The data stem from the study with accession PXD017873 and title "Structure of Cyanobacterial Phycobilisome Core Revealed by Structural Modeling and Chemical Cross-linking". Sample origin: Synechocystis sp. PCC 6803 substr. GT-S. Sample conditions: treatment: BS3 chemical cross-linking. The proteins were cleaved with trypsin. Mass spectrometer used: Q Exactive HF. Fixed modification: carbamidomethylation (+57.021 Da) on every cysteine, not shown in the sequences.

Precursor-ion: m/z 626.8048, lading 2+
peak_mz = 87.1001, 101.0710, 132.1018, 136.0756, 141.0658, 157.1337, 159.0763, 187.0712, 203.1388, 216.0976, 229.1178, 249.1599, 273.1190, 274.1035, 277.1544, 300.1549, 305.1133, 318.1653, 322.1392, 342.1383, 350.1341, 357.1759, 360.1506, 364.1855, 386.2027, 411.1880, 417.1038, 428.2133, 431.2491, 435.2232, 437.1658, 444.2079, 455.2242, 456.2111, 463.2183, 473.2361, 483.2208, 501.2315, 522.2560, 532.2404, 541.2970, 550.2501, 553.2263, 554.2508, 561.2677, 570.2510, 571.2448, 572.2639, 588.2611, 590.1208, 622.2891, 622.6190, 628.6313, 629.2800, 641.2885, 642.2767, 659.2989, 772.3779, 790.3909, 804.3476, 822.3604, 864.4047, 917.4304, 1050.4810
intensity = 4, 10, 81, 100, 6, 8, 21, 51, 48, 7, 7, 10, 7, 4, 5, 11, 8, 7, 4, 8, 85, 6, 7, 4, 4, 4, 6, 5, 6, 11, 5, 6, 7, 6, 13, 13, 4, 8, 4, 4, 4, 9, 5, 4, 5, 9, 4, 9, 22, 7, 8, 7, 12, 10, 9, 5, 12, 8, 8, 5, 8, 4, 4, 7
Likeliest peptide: GEYLSGSQLDAL - 0.99
Elemental formula: C54H85N13O21 | Calculated mass: 1251.5983 Da | Explained intensity: 72% | Species: Synechocystis sp. | Termini: one end was not made by the enzyme | Order not fixed by the main ion series: G1-E2, G6-Q8
Fragment matches: 132.1018 [y1]; 203.1388 [y2]; 318.1653 [y3]; 431.2491 [y4]; 790.3909 [y8]; 187.0712 [b2]; 350.1341 [b3]; 463.2183 [b4]; 550.2501 [b5]; 822.3604 [b8]; 1050.4810 [b10]; 300.1549 [y3-H2O]; 541.2970 [y5-H2O]; 772.3779 [y8-H2O]; 532.2404 [b5-H2O]; 804.3476 [b8-H2O]; 917.4304 [b9-H2O]; 159.0763 [a2]; 322.1392 [a3]; 435.2232 [a4]; 522.2560 [a5]; 216.0976 [int SQ]; 229.1178 [int LD]; 249.1599 [int YL-CO]; 273.1190 [int GSQ]; 277.1544 [int YL]; 357.1759 [int QLD]; 360.1506 [int SGSQ]; 364.1855 [int YLS]; 386.2027 [int GSQL]; 428.2133 [int QLDA]; 444.2079 [int SQLD]; 101.0710 [Q immonium]; 136.0756 [Y immonium]